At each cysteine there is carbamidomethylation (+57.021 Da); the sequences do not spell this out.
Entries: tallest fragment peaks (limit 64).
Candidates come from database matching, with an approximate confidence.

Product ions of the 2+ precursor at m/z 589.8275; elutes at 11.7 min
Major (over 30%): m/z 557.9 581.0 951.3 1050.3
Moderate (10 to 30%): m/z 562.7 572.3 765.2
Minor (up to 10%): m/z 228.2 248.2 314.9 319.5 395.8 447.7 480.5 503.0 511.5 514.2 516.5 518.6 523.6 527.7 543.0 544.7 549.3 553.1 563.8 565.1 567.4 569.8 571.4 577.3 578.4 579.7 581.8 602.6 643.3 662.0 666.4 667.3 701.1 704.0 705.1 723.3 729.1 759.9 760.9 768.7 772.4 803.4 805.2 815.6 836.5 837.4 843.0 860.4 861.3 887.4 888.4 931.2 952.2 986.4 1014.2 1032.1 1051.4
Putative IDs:
#1 KVDAVM(ox)TVATK	0.99
Modified residues: oxidation on M6
Theoretical neutral mass: 1177.6377 Da
Error: +2.4 ppm
Share of listed intensity explained: 38%
Backbone bonds with an ion: 6 of 10
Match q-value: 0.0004
Neutral mass: 1177.640 Da
Assigned peaks:
ion	m/z
y7	765.2
y8	836.5
y9	951.3
y10	1050.3
b2	228.2
b8	860.4
b9	931.2
precursor-H2O^2	581.0
y8 isotope	837.4
y9 isotope	952.2
y10 isotope	1051.4

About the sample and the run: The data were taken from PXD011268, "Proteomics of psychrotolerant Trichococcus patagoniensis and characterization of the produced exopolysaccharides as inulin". Species: Trichococcus patagoniensis. Cells lysed by French press; 40 µg protein run briefly on SDS gel, Coomassie stained, reduced and carbamidomethylated, cut into 4 slices, in-gel trypsin digestion; nanoLC–LTQ-Orbitrap XL MS/MS. Proteins were subjected to digestion with trypsin. Fragmentation | CID. MS2 resolution: low (0.5 m/z tolerance).